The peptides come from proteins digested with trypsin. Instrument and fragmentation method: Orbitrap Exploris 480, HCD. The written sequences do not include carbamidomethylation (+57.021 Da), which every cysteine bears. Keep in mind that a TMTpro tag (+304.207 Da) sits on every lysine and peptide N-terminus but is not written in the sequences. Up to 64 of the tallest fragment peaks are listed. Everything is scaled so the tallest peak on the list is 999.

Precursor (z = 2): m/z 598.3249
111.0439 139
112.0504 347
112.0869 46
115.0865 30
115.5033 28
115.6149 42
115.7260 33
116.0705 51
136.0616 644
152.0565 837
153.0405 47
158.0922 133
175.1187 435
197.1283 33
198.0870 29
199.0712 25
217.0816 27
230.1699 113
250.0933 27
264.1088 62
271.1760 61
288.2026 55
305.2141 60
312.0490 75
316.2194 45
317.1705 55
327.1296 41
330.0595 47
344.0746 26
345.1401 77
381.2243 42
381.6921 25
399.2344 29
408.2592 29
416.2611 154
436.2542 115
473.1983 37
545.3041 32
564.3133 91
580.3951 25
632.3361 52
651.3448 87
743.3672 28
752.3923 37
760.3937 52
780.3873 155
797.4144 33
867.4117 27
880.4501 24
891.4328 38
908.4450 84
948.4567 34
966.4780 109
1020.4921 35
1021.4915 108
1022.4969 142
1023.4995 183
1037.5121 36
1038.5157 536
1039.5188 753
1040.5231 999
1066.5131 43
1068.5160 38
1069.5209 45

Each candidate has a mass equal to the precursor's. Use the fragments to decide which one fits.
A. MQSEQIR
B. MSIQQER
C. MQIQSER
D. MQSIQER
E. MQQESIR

A: MQSEQIR.

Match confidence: 99%
Explained peaks: 112.0869 is imm(R-NH3), 158.0922 is y1-NH3, 175.1187 is y1, 271.1760 is y2-NH3, 288.2026 is y2, 305.2141 is tag ion, 327.1296 is internal QSE-H2O, 345.1401 is internal QSE, 399.2344 is y3-NH3, 408.2592 is a1, 416.2611 is y3, 436.2542 is b1, 473.1983 is internal QSEQ, 545.3041 is y4, 564.3133 is b2, 632.3361 is y5, 651.3448 is b3, 743.3672 is y6-NH3, 752.3923 is a4, 760.3937 is y6, 780.3873 is b4, 880.4501 is a5, 908.4450 is b5